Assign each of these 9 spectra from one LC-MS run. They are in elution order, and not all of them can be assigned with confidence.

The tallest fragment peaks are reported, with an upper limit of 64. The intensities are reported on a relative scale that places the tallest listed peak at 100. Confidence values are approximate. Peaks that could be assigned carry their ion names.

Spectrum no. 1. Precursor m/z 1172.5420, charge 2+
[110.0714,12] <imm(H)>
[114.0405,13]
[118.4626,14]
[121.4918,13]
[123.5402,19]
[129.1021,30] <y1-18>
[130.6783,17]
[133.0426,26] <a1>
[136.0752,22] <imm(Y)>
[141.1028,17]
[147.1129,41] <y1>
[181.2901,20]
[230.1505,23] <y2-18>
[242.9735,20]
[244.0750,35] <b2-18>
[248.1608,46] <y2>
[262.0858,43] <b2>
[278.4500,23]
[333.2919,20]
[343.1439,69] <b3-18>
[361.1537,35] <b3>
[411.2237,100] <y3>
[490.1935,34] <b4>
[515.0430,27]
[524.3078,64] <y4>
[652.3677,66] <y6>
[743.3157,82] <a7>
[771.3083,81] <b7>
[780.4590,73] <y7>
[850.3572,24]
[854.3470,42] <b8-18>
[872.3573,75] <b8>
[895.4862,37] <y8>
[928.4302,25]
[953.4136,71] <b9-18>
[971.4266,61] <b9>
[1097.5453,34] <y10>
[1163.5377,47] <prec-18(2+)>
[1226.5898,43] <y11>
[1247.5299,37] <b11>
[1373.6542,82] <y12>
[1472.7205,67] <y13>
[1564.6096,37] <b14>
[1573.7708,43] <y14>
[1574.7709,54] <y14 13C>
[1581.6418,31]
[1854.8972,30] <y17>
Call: C[Carbamidomethyl]TVESGHTVFESDDKGALYTK
Assignment confidence: very strong
Next best: n/a

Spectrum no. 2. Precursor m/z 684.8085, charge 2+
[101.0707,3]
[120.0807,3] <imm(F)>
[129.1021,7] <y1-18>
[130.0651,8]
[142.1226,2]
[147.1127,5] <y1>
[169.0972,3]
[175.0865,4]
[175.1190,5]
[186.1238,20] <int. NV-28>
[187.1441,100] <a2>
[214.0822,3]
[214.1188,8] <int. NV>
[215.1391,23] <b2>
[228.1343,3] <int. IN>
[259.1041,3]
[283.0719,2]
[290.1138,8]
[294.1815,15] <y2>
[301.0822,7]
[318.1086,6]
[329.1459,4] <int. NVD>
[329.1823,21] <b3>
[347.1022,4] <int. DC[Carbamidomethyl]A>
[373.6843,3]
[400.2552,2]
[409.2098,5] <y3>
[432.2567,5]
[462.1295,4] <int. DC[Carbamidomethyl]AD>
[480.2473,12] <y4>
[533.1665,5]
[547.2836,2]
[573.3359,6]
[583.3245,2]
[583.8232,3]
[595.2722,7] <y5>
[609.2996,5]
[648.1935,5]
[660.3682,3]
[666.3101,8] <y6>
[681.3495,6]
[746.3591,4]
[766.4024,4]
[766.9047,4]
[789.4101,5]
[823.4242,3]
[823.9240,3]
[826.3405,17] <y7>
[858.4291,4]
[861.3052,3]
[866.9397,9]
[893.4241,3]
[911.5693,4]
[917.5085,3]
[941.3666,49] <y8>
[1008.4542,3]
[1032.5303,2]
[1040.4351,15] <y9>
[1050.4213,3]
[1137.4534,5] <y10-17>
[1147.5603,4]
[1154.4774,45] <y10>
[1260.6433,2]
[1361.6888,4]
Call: TINVDC[Carbamidomethyl]ADADFK
Assignment confidence: very strong
Next best: n/a

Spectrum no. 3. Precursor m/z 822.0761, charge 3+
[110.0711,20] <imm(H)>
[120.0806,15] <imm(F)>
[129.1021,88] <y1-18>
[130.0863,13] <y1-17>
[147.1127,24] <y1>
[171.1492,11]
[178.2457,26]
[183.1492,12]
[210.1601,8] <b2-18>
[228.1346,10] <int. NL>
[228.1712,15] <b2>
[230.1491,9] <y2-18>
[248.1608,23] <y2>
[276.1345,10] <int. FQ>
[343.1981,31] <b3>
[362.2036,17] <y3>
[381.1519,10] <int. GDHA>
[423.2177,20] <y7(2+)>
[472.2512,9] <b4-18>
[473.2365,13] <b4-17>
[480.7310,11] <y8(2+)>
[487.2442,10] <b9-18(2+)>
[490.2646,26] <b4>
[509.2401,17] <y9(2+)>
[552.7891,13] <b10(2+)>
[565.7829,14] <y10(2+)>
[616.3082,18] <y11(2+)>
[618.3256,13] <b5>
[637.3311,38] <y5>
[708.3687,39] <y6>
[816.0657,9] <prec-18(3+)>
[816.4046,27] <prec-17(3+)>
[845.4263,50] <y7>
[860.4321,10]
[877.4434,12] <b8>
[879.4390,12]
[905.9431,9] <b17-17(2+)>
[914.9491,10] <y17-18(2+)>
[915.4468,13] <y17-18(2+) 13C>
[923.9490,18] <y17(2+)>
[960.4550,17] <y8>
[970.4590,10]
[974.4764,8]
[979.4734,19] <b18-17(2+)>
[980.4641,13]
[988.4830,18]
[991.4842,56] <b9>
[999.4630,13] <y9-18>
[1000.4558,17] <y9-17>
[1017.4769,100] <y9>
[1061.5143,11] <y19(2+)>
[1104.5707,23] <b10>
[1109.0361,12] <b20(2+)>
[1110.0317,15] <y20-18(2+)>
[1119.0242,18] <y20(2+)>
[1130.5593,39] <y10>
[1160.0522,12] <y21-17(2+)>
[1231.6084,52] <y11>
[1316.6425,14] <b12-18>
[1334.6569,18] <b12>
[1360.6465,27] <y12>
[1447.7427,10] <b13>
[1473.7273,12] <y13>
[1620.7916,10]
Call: KVDFQGTTNLETIGDHAFQNTK
Assignment confidence: very strong
Next best: n/a

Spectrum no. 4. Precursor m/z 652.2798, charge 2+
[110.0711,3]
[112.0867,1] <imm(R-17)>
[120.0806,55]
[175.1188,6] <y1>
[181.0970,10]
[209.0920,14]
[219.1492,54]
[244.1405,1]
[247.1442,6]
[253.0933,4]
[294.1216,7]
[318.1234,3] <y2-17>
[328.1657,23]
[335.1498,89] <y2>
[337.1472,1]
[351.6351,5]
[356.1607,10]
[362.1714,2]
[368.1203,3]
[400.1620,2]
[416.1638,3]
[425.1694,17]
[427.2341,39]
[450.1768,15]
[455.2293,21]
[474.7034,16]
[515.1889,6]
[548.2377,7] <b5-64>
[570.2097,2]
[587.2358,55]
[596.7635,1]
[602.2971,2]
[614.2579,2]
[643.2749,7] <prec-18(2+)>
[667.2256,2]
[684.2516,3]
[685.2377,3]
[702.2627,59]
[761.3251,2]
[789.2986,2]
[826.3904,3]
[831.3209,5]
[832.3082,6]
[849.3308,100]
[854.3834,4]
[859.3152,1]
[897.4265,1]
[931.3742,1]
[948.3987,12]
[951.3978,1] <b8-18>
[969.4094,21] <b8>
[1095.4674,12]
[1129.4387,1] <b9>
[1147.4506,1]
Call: M[Oxidation]VSDYNSRC[Carbamidomethyl]R
Assignment confidence: weak
Next best: n/a

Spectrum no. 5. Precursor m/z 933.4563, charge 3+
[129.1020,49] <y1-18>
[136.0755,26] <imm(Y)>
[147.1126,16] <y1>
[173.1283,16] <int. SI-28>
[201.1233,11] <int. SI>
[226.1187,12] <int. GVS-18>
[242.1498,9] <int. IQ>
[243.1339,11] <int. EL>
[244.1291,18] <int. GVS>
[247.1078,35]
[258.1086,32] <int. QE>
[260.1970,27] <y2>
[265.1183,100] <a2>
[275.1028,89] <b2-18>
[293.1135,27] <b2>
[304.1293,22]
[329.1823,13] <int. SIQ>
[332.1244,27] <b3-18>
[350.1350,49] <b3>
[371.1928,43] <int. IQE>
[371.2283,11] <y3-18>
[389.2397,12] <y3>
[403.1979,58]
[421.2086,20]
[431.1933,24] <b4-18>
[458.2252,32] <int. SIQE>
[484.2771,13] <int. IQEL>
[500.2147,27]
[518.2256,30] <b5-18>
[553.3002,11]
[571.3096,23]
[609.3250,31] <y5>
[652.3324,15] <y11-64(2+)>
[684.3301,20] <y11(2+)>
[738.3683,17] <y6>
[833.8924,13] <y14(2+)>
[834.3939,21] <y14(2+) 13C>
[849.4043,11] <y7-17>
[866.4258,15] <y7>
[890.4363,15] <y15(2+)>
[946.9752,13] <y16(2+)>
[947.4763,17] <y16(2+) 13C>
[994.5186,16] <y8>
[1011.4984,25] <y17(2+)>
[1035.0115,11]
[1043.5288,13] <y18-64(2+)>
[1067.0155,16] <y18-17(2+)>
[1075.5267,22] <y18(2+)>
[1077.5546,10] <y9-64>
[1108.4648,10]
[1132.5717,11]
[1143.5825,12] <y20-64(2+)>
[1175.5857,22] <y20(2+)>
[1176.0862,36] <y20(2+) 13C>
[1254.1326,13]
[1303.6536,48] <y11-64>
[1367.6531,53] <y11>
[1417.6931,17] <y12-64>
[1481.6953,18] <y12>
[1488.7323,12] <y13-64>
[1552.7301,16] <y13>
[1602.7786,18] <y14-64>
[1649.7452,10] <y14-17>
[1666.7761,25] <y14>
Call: EYGVSIQELINANPEM[Oxidation]KQEGYELK
Assignment confidence: very strong
Next best: n/a

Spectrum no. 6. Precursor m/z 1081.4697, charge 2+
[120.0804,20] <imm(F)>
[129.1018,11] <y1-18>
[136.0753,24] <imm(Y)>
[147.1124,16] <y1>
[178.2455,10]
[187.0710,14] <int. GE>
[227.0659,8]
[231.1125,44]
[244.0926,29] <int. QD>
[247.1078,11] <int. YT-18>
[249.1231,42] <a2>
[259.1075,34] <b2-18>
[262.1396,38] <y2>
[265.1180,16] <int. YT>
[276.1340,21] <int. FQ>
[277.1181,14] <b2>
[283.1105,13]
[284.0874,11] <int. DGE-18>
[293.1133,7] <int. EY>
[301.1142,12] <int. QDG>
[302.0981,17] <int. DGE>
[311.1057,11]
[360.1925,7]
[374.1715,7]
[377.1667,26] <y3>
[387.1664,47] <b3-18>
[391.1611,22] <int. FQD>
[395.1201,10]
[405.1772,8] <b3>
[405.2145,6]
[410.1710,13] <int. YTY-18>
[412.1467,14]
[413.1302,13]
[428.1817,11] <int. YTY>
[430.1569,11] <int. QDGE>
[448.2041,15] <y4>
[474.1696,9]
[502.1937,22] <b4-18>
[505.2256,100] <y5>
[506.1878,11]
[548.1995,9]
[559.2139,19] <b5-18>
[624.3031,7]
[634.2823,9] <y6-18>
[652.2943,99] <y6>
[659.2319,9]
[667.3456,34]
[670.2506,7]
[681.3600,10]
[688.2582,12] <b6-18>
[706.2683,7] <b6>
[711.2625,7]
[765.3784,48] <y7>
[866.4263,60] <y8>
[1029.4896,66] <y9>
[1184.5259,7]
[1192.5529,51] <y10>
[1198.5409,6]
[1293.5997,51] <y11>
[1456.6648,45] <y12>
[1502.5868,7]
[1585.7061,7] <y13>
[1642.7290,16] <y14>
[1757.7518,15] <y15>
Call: EFQDGEYTYYTLFGADDK
Assignment confidence: very strong
Next best: n/a

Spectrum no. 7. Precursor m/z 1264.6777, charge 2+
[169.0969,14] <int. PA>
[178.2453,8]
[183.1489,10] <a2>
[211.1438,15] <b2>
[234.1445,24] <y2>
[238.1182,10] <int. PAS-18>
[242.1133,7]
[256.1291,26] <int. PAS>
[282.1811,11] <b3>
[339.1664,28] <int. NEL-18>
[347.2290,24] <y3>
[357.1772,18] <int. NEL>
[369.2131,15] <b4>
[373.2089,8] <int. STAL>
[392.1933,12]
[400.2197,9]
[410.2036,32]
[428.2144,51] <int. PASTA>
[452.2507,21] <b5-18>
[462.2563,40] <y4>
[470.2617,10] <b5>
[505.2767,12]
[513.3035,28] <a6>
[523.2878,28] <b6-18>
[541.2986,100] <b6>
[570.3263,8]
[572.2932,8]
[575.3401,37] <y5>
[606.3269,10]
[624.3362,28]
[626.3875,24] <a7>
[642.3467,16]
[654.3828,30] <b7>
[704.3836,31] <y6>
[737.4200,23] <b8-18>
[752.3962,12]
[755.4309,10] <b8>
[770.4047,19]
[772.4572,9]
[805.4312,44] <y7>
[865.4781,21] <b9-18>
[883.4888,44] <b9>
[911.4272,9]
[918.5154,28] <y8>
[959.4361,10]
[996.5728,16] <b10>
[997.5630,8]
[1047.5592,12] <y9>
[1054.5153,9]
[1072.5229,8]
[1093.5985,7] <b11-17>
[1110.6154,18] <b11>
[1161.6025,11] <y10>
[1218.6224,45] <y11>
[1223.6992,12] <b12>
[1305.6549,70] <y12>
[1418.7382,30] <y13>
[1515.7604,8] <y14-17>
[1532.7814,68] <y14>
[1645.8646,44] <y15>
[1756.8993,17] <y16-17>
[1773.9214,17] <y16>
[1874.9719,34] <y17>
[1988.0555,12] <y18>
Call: IPASTALTQLNLSGNELTELDLSK
Assignment confidence: very strong
Next best: n/a

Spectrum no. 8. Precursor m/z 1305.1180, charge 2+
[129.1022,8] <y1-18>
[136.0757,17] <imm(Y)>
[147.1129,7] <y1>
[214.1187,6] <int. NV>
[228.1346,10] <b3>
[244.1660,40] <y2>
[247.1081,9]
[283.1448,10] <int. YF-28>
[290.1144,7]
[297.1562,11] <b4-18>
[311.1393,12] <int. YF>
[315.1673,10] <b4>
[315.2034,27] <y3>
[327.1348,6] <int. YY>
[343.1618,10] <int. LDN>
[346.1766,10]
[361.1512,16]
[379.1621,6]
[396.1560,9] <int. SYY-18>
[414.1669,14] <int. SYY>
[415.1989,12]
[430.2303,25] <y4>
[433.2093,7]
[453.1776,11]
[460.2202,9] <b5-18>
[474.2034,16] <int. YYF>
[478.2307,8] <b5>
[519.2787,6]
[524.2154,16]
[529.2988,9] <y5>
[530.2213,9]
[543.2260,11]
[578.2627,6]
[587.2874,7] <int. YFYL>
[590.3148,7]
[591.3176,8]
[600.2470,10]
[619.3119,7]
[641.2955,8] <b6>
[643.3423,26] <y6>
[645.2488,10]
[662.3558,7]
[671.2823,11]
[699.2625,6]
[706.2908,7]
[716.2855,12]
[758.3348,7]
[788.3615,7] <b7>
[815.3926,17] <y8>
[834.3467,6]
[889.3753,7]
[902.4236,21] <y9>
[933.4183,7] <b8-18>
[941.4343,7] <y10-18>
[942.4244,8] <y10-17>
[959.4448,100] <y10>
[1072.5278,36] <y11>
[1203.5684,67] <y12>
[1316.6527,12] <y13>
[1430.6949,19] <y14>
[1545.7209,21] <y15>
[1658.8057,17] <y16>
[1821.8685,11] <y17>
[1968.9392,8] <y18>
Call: GAVSYYFYLDNIMIGSGDNVDAPK
Assignment confidence: very strong
Next best: n/a

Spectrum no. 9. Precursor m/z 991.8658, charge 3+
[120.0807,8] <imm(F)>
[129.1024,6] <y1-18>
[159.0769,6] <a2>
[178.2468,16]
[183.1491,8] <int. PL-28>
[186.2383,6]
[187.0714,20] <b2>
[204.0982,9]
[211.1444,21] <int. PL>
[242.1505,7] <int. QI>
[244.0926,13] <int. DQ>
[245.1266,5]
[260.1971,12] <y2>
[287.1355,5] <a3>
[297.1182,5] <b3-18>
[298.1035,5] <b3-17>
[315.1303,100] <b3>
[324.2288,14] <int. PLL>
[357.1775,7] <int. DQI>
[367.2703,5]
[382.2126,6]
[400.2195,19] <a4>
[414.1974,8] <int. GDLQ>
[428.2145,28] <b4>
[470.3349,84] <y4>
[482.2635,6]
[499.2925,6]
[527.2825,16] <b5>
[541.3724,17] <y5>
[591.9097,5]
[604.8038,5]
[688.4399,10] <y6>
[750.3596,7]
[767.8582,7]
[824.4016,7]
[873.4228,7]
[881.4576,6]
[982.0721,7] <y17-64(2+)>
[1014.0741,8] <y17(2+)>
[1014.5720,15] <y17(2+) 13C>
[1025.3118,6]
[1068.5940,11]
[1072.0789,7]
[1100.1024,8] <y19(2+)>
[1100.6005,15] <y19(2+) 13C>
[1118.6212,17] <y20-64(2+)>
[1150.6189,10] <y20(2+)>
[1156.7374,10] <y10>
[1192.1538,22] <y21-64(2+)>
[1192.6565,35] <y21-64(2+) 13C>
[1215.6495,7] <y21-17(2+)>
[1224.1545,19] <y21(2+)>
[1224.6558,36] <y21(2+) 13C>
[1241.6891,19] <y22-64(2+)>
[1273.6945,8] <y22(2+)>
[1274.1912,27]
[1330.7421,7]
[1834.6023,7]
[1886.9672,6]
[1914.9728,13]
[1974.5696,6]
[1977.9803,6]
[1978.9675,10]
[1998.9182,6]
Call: ADQIVFTGDLQNM[Oxidation]RPDEILLFAPLLK
Assignment confidence: strong
Next best: n/a

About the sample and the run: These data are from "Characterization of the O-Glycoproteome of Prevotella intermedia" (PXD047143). The sample was obtained from Prevotella intermedia ATCC 25611 = DSM 20706. The sample: strain: ATCC 25611. Protein digestion was performed with trypsin. Data acquired on Orbitrap Fusion Lumos.